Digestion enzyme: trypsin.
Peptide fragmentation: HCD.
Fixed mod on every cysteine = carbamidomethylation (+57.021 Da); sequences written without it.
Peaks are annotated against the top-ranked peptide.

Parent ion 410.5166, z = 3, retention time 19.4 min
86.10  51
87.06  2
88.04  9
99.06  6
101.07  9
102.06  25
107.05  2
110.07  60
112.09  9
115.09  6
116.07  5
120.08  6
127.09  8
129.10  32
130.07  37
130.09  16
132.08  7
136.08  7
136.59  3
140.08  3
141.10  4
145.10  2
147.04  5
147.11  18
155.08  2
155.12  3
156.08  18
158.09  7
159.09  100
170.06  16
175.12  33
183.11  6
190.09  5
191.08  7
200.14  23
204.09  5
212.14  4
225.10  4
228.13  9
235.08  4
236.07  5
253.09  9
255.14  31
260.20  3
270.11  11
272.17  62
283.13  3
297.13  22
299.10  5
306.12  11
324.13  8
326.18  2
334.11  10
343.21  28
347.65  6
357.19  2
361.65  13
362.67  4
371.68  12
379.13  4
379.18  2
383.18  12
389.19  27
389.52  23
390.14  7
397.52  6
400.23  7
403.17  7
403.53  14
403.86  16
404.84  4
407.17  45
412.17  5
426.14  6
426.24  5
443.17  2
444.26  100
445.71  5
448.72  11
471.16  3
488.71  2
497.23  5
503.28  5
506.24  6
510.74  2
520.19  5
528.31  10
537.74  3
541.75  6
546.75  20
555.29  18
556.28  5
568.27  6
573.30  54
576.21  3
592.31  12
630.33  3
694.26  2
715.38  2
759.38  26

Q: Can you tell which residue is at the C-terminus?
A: R, arginine.

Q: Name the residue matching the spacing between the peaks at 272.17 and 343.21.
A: A gap of 71.04 fits alanine (A), residue mass 71.04.

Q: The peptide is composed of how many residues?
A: 10 residues.

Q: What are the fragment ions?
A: y1 = 175.12; y2 = 272.17; y2^2+ = 136.59; y3 = 343.21; y4 = 444.26; y5 = 573.30; y6 = 759.38; y7^2+ = 448.72; y8^2+ = 506.24; y9^2+ = 541.75; b4 = 471.16; y1-NH3 = 158.09; y2-NH3 = 255.14; y3-NH3 = 326.18; y4-H2O = 426.24; y5-H2O = 555.29; y6-NH3^2+ = 371.68; y8-H2O^2+ = 497.23; b2-CH4SO = 155.08; b3-CH4SO = 270.11; b4-CH4SO = 407.17; a2 = 191.08; a4 = 443.17; parent-NH3^3+ = 404.84; internal-DH-CO = 225.10; internal-DH = 253.09; internal-ADH = 324.13; imm(D) = 88.04; imm(E) = 102.06; imm(H) = 110.07; imm(R-NH3) = 112.09; imm(W) = 159.09

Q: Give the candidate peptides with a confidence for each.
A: {"M(ox)ADHWETAPR": "very strong"}

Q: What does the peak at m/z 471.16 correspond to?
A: m/z 471.16 is due to b4, that is, the first 4 residues (MADH), charge 1+.

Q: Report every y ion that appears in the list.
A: y1, y2, y3, y4, y5, y6, y7, y8 and y9.

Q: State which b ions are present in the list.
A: b4.

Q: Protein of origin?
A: YLP motif-containing protein 1 (YLPM1, P49750), residues 1983 to 1992.